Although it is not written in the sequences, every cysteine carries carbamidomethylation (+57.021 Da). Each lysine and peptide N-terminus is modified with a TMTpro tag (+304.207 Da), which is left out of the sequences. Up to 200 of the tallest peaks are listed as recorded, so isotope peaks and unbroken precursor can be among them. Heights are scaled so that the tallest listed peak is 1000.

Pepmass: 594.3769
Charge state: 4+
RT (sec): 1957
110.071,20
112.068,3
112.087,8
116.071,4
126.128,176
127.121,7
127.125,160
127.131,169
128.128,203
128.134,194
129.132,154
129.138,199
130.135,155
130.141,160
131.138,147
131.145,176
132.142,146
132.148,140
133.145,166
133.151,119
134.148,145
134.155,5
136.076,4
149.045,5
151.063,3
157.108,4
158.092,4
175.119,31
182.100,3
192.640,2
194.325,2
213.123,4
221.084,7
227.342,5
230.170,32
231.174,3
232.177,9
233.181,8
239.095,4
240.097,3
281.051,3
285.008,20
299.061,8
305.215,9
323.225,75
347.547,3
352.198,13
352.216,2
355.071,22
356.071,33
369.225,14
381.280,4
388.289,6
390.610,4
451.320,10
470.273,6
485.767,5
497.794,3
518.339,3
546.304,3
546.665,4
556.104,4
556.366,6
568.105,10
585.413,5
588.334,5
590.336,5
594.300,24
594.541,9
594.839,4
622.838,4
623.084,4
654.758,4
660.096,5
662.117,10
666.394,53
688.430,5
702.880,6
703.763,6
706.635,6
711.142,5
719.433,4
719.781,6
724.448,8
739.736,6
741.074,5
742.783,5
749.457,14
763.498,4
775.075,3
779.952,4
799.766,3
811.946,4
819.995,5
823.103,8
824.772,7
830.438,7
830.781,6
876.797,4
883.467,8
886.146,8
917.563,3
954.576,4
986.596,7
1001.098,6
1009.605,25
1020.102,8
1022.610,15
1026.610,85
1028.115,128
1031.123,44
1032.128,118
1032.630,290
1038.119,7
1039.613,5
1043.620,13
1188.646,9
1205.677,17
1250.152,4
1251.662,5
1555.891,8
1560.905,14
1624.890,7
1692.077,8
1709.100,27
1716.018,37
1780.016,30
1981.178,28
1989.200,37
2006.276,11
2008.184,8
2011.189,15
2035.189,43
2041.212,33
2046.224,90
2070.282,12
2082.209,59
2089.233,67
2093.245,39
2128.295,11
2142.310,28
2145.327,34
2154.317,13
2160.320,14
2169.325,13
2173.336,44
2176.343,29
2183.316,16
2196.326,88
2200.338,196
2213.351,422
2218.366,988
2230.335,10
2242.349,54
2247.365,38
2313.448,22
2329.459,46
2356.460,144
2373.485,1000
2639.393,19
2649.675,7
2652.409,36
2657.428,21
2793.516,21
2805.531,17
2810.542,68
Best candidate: KKPNATRPVTPPR, 90%
Mods: only the fixed ones
Elemental formula: C88[13C]21H187N25[15N]6O26
Error: -0.2 ppm
Intensity explained: 35%
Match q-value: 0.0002
Precursor neutral mass: 2373.478 Da
Peak annotations:
- R-NH3 immonium, 112.087
- reporter, 126.128
- reporter, 127.121
- reporter, 127.125
- reporter, 127.131
- reporter, 128.128
- reporter, 128.134
- reporter, 129.132
- reporter, 129.138
- reporter, 130.135
- reporter, 130.141
- reporter, 131.138
- reporter, 131.145
- reporter, 132.142
- reporter, 132.148
- reporter, 133.145
- reporter, 133.151
- reporter, 134.148
- reporter, 134.155
- y1-H2O, 157.108
- y1-NH3, 158.092
- y1, 175.119
- tag ion, 305.215
- y3-NH3, 352.198
- y3, 369.225
- b2 3+, 390.610
- y4, 470.273
- y9 2+, 497.794
- b6 3+, 518.339
- y10-NH3 2+, 546.304
- y12 3+, 546.665
- b2 2+, 585.413
- y6, 666.394
- y11-NH3, 1188.646
- y11, 1205.677
- b7-NH3, 1692.077
- b7, 1709.100
- b10, 2006.276

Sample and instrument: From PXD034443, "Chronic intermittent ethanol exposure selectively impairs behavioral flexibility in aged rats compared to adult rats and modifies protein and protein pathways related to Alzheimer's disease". Sample species: Rattus norvegicus. The sample: material: hippocampus; time: young adult (8 weeks old at start); tmt mix: ethanol gavage and water gavage rats; fraction: 3. Enzyme: trypsin. For these measurements the instrument was Q Exactive HF.